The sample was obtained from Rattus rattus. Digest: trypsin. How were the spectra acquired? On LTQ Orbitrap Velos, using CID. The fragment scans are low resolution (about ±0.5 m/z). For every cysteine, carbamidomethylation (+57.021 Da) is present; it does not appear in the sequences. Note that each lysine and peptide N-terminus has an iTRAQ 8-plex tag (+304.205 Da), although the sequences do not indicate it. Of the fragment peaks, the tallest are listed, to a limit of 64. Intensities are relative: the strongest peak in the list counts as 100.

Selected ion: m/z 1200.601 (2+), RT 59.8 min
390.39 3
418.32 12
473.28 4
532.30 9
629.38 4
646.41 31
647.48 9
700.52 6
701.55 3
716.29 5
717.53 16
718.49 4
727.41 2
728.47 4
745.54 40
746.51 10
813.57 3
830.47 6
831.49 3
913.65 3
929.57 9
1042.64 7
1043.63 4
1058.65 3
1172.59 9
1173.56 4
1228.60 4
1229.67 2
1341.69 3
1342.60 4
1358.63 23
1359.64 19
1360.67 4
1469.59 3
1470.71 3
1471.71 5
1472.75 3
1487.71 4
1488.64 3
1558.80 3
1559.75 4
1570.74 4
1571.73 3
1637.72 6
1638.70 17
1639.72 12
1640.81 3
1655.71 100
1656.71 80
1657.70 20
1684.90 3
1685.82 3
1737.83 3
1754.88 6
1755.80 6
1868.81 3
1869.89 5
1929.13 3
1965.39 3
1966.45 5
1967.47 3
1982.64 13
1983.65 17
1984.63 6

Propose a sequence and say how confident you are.
1. INNVPAEGENEVNNELANR - 0.99

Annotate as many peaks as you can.
390.39 a1; 418.32 b1; 473.28 y4; 532.30 b2; 629.38 b3-NH3; 646.41 b3; 647.48 b3 iso1; 716.29 y6; 717.53 a4; 727.41 b4-H2O; 728.47 b4-NH3; 745.54 b4; 746.51 b4 iso1; 830.47 y7; 831.49 y7 iso1; 913.65 b6; 929.57 y8; 1042.64 b7; 1043.63 b7 iso1; 1058.65 y9; 1172.59 y10; 1173.56 y10 iso1; 1228.60 b9; 1229.67 b9 iso1; 1341.69 y12-NH3; 1342.60 b10; 1358.63 y12; 1359.64 y12 iso1; 1470.71 y13-NH3; 1471.71 b11; 1472.75 b11 iso1; 1487.71 y13; 1488.64 y13 iso1; 1558.80 y14; 1559.75 y14 iso1; 1570.74 b12; 1571.73 b12 iso1; 1637.72 y15-H2O; 1638.70 y15-NH3; 1639.72 y15-NH3 iso1; 1655.71 y15; 1656.71 y15 iso1; 1684.90 b13; 1685.82 b13 iso1; 1737.83 y16-NH3; 1754.88 y16; 1755.80 y16 iso1; 1868.81 y17

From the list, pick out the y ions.
y4, y6, y7, y8, y9, y10, y12, y13, y14, y15, y16 and y17.

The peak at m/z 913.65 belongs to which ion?
What appears at m/z 913.65 is b6, namely the first 6 residues (INNVPA), charge 1+.

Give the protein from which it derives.
Fam49b protein (Cyrib, B2GUZ9, Rattus norvegicus), residues 168 to 186.